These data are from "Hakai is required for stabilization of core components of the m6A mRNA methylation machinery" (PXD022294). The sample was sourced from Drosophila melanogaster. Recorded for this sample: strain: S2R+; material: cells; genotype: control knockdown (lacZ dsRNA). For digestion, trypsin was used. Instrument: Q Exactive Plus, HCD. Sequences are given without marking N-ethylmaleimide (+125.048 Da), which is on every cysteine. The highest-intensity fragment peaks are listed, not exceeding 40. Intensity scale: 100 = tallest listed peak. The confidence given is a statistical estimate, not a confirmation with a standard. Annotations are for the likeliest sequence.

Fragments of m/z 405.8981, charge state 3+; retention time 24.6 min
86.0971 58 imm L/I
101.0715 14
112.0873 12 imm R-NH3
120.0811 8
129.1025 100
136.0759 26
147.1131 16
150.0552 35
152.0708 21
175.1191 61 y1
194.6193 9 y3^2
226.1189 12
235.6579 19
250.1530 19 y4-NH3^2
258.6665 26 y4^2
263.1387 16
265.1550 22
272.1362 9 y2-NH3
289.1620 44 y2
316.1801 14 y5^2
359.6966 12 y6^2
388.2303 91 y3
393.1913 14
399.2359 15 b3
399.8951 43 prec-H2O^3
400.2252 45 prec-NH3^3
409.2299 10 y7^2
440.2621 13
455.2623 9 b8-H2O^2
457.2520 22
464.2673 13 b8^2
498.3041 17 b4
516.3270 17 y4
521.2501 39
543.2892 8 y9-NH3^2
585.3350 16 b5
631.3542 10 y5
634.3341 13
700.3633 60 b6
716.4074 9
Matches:
1. IREVSDKVNR, probability 99%
Modified residues: none
Elemental formula: C50H90N18O17
Theoretical neutral mass: 1214.6731 Da
Bonds covered: 7 of 9
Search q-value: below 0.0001
Neutral mass: 1214.672 Da
Stretches of unproven order: I1-E3